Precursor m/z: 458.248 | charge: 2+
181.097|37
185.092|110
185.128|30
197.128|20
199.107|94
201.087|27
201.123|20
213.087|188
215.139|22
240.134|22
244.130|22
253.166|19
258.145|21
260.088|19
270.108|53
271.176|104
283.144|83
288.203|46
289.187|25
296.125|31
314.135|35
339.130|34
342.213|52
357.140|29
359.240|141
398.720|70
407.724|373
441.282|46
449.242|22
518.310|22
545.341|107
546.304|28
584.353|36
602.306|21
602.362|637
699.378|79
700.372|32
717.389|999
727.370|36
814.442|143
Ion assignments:
288.203 y2 +LR
359.240 y3 +A
545.341 y5 +SV
602.362 y6 +G
717.389 y7 +D
814.442 y8 +P
407.724 y8(2+)
199.107 b2 +TP
314.135 b3 +D
271.176 y2-NH3
342.213 y3-NH3
441.282 y4-NH3
584.353 y6-H2O
699.378 y7-H2O
398.720 y8-H2O(2+)
181.097 b2-H2O
296.125 b3-H2O
449.242 p-H2O(2+)
185.092 int(PD-CO)
185.128 int(AL)
213.087 int(PD)
240.134 int(SVA-H2O)
244.130 int(GSV)
258.145 int(SVA)
260.088 int(DGS)
270.108 int(PDG)
357.140 int(PDGS)
Likeliest peptide: TPDGSVALR
Est. probability: 99%
PTMs: none
Chemical formula: C38H66N12O14
Matched intensity: 90%
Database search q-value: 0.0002
From protein: Thioredoxin peroxidase (CT1492, Q8KCD0)
Position in protein: 118-126
Cleavage: one end was not made by the enzyme
Stretches of unproven order: S5-V6, L8-R9

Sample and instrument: The specimen is from Chlorobaculum tepidum TLS. Recorded for this sample: material: whole cell lysate; time: 40 hours post incubation. Cleavage enzyme: trypsin. Method used for fragmentation: HCD.